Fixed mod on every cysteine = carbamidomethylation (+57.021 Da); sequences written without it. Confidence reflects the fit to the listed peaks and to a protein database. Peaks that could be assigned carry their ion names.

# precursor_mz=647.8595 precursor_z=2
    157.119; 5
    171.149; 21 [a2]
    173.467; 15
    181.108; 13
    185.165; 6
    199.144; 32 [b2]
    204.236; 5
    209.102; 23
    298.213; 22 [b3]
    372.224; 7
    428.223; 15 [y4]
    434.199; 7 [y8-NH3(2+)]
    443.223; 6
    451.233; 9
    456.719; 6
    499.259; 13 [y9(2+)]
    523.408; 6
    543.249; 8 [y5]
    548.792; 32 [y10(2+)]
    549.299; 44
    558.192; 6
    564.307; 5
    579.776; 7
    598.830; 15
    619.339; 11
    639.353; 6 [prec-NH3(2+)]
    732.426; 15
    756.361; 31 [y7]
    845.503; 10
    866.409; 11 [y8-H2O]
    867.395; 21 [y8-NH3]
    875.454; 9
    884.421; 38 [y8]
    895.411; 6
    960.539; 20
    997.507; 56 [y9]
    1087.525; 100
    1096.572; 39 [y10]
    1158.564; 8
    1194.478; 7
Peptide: VVVLQNVDHGSK
Estimated probability: 0.99
Not ruled out: none found
PTMs: none; Protein match: 60S ribosomal protein L27 (rpl27a, B6JYC8); Protein positions: 23-34; Observed mass: 1293.704 Da; Order not shown by the fragments: N6-V7, H9-K12

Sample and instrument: The sample material stems from Schizosaccharomyces japonicus. Protease used: trypsin. The measurements used Orbitrap Fusion as the mass spectrometer and HCD for fragmentation.